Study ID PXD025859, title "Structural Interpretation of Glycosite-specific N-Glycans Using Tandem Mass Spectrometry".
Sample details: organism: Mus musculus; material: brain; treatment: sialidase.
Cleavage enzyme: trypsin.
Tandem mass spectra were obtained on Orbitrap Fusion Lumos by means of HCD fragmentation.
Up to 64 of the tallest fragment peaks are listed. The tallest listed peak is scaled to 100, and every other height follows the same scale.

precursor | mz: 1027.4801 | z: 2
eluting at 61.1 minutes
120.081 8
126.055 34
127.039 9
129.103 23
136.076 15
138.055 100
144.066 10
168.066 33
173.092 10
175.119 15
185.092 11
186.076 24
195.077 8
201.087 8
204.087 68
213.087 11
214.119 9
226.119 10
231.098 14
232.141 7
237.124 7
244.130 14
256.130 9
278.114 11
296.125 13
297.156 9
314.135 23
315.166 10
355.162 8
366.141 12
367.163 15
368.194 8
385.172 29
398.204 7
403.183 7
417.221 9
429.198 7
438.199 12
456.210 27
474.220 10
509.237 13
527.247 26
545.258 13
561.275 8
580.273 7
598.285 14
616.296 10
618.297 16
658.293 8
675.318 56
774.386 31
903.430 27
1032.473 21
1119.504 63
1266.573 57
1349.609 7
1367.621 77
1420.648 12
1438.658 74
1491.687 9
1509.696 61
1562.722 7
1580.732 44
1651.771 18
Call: Q[Deamidated]TTAAAAATFSEQ[Deamidated]VGGGSGGAGR
Posterior probability: 0.99
Close rivals: none
Mods: deamidation on Q1 and deamidation on Q13
Elemental formula: C83H132N26O35
Explained intensity: 64%
Bonds covered: 17 of 22
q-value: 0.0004
Neutral mass: 2052.946 Da
Fragment matches: 120.081 immonium F, 173.092 int. TA, 175.119 y1, 213.087 b2-H2O, 214.119 int. AAA, 226.119 int. TAA-H2O, 231.098 b2, 232.141 y2, 244.130 int. TAA, 314.135 b3-H2O, 315.166 int. TAAA, 385.172 b4-H2O, 403.183 b4, 417.221 y5, 456.210 b5-H2O, 474.220 b5, 527.247 b6-H2O, 545.258 b6, 561.275 y7, 598.285 b7-H2O, 616.296 b7, 618.297 y8, 658.293 y9-NH3, 675.318 y9, 774.386 y10, 903.430 y11, 1032.473 y12, 1119.504 y13, 1266.573 y14, 1349.609 y15-H2O, 1367.621 y15, 1420.648 y16-H2O, 1438.658 y16, 1491.687 y17-H2O, 1509.696 y17, 1562.722 y18-H2O, 1580.732 y18, 1651.771 y19